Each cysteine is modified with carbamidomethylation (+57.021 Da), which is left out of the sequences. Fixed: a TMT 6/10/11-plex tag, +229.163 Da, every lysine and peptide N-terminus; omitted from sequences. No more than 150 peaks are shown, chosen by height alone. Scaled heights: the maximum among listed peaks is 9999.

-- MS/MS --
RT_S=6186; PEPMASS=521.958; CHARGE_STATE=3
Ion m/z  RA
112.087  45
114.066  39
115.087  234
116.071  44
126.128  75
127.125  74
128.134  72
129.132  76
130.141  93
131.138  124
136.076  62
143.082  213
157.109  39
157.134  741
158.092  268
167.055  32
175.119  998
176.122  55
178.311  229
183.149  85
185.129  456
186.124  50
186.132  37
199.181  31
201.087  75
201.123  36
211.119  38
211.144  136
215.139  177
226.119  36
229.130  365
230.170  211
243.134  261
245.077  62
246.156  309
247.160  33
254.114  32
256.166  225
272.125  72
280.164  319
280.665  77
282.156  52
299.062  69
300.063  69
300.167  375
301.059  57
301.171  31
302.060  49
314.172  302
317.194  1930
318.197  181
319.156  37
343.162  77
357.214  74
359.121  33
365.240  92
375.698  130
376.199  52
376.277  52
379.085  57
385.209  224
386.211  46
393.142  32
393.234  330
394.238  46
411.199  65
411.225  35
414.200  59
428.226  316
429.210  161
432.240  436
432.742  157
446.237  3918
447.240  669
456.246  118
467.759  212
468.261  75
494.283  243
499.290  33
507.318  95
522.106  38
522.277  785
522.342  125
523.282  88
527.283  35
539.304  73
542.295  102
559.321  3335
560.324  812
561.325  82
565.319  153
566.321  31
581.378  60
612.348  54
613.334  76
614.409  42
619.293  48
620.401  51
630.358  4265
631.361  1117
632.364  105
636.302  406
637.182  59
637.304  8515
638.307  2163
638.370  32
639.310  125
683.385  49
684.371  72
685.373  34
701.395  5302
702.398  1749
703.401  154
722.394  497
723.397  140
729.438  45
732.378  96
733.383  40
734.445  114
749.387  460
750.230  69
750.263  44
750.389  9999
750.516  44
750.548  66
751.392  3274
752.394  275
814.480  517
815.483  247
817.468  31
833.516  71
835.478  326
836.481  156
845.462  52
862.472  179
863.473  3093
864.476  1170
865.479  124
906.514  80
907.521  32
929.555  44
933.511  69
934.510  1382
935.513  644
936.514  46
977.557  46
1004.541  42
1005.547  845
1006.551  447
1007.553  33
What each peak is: y1 (175.12) | y2 (246.16) | y3 (317.19) | y4 (446.24) | y5 (559.32) | y5²⁺ (280.16) | y6 (630.36) | y7 (701.40) | y8 (814.48) | b1 (393.23) | b3 (637.30) | b4 (750.39) | b5 (863.47) | b6 (934.51) | b7 (1005.55) | y1-H2O (157.11) | y1-NH3 (158.09) | y2-NH3 (229.13) | y3-NH3 (300.17) | y4-H2O (428.23) | y4-NH3 (429.21) | y5-NH3 (542.30) | y6-H2O (612.35) | y6-NH3 (613.33) | y7-H2O (683.39) | y7-NH3 (684.37) | b3-H2O (619.29) | b4-H2O (732.38) | b5-H2O (845.46) | a1 (365.24) | a2 (494.28) | a4 (722.39) | a5 (835.48) | a6 (906.51) | a7 (977.56) | AA-CO internal (115.09) | AA internal (143.08) | LA-CO internal (157.13) | LA internal (185.13) | EA internal (201.09) | IE-CO internal (215.14) | IE internal (243.13) | ED internal (245.08) | EAA-H2O internal (254.11) | LAA internal (256.17) | EAA internal (272.13) | AIE internal (314.17) | AAIE internal (385.21) | immonium R-NH3 (112.09) | immonium Y (136.08) | cleaved tag (230.17) | reporter (126.13) | reporter (127.13) | reporter (128.13) | reporter (129.13) | reporter (130.14) | reporter (131.14) | y1 iso1 (176.12) | LA internal iso1 (186.13) | y2 iso1 (247.16) | y5²⁺ iso1 (280.67) | y3-NH3 iso1 (301.17) | y3 iso1 (318.20) | AAIE internal iso1 (386.21) | b1 iso1 (394.24) | y4 iso1 (447.24) | y5 iso1 (560.32) | y5 iso2 (561.33) | y6 iso1 (631.36) | y6 iso2 (632.36) | b3 iso1 (638.31) | b3 iso2 (639.31) | y7-NH3 iso1 (685.37) | y7 iso1 (702.40) | y7 iso2 (703.40) | a4 iso1 (723.40) | b4-H2O iso1 (733.38) | b4 iso1 (751.39) | b4 iso2 (752.39) | y8 iso1 (815.48) | a5 iso1 (836.48) | b5 iso1 (864.48) | b5 iso2 (865.48) | a6 iso1 (907.52) | b6 iso1 (935.51) | b6 iso2 (936.51) | b7 iso1 (1006.55) | b7 iso2 (1007.55)
Possible sequences:
1. YEDLLAAIEAAR, probability 99%
Intensity explained: 92%
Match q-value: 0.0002

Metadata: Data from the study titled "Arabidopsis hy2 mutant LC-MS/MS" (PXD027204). Organism: Arabidopsis thaliana. Recorded for this sample: strain: Col-4; material: seedlings; genotype: wild type; medium: half-strength Murashige and Skoog, 1% sucrose, agar; fraction: 5. Digestion was done with trypsin. MS/MS on Orbitrap Fusion Lumos, fragmentation by HCD.